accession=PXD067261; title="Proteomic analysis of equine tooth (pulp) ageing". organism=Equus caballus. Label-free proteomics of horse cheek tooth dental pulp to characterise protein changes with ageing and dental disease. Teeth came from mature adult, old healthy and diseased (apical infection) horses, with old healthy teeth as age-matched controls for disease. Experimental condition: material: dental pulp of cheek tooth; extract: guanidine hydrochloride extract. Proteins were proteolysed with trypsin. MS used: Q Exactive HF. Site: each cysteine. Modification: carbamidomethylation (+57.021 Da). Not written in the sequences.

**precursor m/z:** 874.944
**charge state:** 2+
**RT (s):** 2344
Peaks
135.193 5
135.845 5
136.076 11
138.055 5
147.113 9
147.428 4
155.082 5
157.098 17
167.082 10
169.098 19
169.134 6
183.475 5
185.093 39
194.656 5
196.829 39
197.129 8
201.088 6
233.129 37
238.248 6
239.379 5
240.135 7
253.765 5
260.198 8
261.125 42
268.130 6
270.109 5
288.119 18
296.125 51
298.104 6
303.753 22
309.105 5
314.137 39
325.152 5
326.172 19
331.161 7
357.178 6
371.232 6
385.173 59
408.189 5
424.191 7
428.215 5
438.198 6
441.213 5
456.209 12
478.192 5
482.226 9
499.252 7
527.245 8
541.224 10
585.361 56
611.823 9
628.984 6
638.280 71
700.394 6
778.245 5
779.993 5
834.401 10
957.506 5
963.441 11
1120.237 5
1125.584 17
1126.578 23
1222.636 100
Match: AAPSEAPPAEQDPVELK (99%)
Chemical formula: C76H121N19O28; Calculated mass: 1747.8628 Da; Matched intensity: 58%; Backbone bonds with an ion: 8 of 16; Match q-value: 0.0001; Measured neutral mass: 1747.873 Da
Ion assignments: 147.113: y1; 240.135: b3; 260.198: y2; 270.109: int. SEA-H2O; 288.119: int. SEA; 296.125: int. PSE-H2O; 314.137: int. PSE; 326.172: int. PVE; 371.232: y3-H2O; 385.173: int. APSE; 428.215: a5; 438.198: b5-H2O; 456.209: b5; 482.226: int. PSEAP; 499.252: a6; 527.245: b6; 541.224: int. PAEQD; 585.361: y5; 611.823: y11++; 638.280: int. PPAEQD; 700.394: y6; 1125.584: y10; 1126.578: y10 M+1; 1222.636: y11